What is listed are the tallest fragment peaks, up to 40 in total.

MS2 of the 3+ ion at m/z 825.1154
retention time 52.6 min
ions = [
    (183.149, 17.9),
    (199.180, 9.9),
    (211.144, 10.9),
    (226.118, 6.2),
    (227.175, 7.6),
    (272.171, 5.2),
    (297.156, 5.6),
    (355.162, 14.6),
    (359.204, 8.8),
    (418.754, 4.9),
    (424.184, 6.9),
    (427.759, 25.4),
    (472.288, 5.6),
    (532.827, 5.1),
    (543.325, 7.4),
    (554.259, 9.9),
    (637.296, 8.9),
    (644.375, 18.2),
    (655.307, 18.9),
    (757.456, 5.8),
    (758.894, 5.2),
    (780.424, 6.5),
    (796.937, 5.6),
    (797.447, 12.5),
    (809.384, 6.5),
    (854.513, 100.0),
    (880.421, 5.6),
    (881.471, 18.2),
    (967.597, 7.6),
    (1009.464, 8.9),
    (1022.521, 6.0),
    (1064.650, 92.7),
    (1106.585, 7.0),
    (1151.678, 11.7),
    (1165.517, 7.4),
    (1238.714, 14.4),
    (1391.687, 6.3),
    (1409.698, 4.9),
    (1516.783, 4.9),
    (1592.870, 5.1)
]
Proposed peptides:
- LLPAGAGAETPGAESSPLPLTALSPR, 99%
Intensity explained: 81%; Bonds covered: 15 of 25; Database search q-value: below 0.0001; Protein: Choline/ethanolamine transporter FLVCR1 (FLVCR1, Q9Y5Y0); Residues: 81-106; Species: Homo sapiens
Peak assignments: 183.149: int. LP-CO, 199.180: a2, 211.144: int. LP, 226.118: int. PAG, 227.175: b2, 272.171: y2, 297.156: int. PAGA, 355.162: int. PGAE, 359.204: y3, 418.754: y8-H2O++, 427.759: y8++, 472.288: y4, 532.827: y10++, 543.325: y5, 644.375: y6, 757.456: y7, 780.424: b9, 796.937: y16++, 854.513: y8, 881.471: b10, 967.597: y9, 1064.650: y10, 1106.585: b13, 1151.678: y11, 1238.714: y12, 1391.687: b16-H2O, 1409.698: b16, 1592.870: y16

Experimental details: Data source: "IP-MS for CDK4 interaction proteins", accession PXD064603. Sampled organism(s): Homo sapiens. The proteins were cleaved with trypsin. The mass spectrometer used was Orbitrap Fusion Lumos, with HCD as the fragmentation method.